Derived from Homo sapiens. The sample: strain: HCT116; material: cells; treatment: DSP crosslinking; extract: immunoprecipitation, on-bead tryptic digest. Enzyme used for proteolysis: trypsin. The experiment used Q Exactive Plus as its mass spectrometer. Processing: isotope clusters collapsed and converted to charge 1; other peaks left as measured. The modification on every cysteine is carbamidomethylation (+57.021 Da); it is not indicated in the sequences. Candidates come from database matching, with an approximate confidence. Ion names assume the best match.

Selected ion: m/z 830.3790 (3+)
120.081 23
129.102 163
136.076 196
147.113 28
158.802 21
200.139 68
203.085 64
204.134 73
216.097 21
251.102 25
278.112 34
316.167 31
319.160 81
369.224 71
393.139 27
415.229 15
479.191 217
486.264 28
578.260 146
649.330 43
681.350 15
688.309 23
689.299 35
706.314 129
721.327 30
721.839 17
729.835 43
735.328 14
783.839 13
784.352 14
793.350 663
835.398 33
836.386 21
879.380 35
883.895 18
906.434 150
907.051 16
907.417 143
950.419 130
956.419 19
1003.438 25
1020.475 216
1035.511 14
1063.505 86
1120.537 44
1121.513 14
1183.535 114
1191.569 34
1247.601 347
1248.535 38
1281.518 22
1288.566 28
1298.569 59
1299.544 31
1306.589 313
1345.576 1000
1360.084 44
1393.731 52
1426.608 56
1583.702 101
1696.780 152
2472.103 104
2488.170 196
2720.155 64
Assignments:
- y1 +K, 147.113
- y2 +G, 204.134
- y3 +D, 319.160
- y4 +C, 479.191
- y5 +V, 578.260
- y6 +Q, 706.314
- y7 +S, 793.350
- y8 +L, 906.434
- y9 +N, 1020.475
- y10 +Y, 1183.535
- y11 +D, 1298.569
- b2 +AK, 200.139
- b5 +TGG, 415.229
- b6 +A, 486.264
- b7 +Y, 649.330
- b9 +GE, 835.398
- b10 +D, 950.419
- b11 +L, 1063.505
- b13 +GA, 1191.569
- b14 +D, 1306.589
- b15++ +Y, 735.328
- b16 +N, 1583.702
- b17 +L, 1696.780
- y1-H2O, 129.102
- y6-H2O, 688.309
- b16-NH3++, 783.839
- b18-NH3++, 883.895
- a11, 1035.511
- int(SQ), 216.097
- int(YN), 278.112
- int(DYN), 393.139
- immonium Y, 136.076
Best match: AKTGGAYGEDLGADYNLSQVCDGK [secure, 99%]
Formula: C104H161N29O40S; Share of listed intensity explained: 56%; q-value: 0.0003; Protein: Fatty acid synthase (FASN, P49327); Residues: 2448-2471; Observed mass: 2488.115 Da